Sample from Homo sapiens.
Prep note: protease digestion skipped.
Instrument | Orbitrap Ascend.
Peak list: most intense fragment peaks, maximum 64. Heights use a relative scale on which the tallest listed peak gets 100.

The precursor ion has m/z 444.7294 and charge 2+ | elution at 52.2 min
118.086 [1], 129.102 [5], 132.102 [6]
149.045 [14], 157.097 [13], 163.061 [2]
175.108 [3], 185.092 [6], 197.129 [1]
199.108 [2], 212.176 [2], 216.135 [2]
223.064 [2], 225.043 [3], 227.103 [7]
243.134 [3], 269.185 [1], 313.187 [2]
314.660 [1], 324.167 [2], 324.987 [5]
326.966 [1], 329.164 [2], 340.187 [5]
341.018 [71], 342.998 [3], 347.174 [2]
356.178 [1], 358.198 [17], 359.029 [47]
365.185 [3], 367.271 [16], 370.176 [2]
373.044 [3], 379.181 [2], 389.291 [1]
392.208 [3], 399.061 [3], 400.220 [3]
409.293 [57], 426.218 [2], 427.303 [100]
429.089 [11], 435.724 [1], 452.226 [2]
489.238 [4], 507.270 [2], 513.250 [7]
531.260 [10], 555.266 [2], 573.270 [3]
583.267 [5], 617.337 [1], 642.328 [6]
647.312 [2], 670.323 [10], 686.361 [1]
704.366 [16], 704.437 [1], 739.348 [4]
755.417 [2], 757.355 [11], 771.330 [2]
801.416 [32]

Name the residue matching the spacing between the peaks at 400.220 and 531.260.
For a gap of 131.040, the match is methionine (M), with residue mass 131.040.

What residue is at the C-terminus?
The residue is leucine or isoleucine (L/I).

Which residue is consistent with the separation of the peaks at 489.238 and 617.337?
Difference 128.099, in line with lysine (K) (residue mass 128.095).

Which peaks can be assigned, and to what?
132.10 y1 +I | 358.20 y3 +PE | 489.24 y4 +M | 617.34 y5 +K | 704.37 y6 +S | 801.42 y7 +P | 185.09 b2 +SP | 400.22 b4 +SK | 531.26 b5 +M | 314.66 b6++ +P | 757.36 b7 +E | 379.18 b7++ | 243.13 y2-H2O | 340.19 y3-H2O | 686.36 y6-H2O | 392.21 y7-H2O++ | 513.25 b5-H2O | 739.35 b7-H2O | 370.18 b7-H2O++ | 157.10 a2 | 435.72 precursor-H2O++ | 313.19 internal PSK | 329.16 internal SKM-H2O | 347.17 internal SKM | 670.32 internal PSKMPE

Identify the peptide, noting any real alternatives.
1. SPSKMPEI 99%

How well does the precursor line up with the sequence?
Expected m/z 444.7284; deviation +2.2 ppm.

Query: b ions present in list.
b2, b4, b5, b6 and b7.

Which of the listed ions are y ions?
y1, y3, y4, y5, y6 and y7.